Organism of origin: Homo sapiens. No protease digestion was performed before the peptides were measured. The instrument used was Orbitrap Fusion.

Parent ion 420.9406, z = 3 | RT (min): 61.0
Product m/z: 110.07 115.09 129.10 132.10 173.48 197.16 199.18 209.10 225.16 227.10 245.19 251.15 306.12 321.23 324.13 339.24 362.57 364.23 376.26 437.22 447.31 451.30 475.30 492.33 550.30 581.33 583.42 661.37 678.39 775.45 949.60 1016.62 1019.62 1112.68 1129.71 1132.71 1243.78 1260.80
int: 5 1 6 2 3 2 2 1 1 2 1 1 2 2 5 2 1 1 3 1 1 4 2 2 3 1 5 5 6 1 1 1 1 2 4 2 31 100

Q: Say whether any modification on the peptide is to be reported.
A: Nope.

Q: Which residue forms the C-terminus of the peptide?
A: Leucine or isoleucine (L/I).

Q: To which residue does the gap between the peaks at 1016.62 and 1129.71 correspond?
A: Here the gap is 113.09, a match for leucine or isoleucine (L/I) with its residue mass of 113.08.

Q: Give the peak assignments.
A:
  110.07 H immonium
  132.10 y1
  225.16 b2-17
  245.19 y2
  475.30 b4-17
  492.33 b4
  583.42 y5
  661.37 b6-17
  678.39 b6
  775.45 b7
  1016.62 b9
  1019.62 y9
  1112.68 b10-17
  1129.71 b10
  1132.71 y10
  1260.80 precursor

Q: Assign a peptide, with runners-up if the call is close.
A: KLIHADPKLLL
Estimated confidence: 0.99
Not ruled out: none close

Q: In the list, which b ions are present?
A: b4, b6, b7, b9 and b10.

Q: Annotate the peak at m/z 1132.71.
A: Assignment for m/z 1132.71: y10, i.e. the last 10 residues (LIHADPKLLL), charge 1+.

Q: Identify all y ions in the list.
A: y1, y2, y5, y9 and y10.